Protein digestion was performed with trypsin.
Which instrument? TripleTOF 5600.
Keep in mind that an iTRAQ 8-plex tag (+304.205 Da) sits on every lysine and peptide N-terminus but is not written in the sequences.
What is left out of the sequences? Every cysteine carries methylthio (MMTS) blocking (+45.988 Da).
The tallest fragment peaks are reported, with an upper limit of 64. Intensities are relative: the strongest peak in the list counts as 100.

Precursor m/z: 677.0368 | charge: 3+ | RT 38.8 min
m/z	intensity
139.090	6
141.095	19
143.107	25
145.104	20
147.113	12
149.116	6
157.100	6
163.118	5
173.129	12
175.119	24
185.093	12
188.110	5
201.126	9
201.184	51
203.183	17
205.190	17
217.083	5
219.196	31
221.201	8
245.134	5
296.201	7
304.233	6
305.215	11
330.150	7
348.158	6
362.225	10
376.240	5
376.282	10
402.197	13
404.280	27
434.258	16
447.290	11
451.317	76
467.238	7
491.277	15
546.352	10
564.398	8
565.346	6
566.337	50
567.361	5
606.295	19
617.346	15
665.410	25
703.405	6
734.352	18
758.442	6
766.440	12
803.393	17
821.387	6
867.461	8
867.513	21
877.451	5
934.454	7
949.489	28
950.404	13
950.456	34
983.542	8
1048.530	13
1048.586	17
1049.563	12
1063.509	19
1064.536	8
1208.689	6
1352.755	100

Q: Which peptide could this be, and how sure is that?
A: {"GEDQSELVTTVDK": "99%"}

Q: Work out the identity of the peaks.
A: {"451.32": "y1", "566.34": "y2", "665.41": "y3", "867.51": "y5", "434.26": "y5++", "1208.69": "y8", "362.23": "b1", "491.28": "b2", "606.30": "b3", "734.35": "b4", "821.39": "b5", "950.46": "b6", "1063.51": "b7", "703.41": "y10-H2O++", "803.39": "b5-H2O"}

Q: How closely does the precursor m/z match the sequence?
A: Referenced to the computed m/z of 677.0352, the error is +2.4 ppm.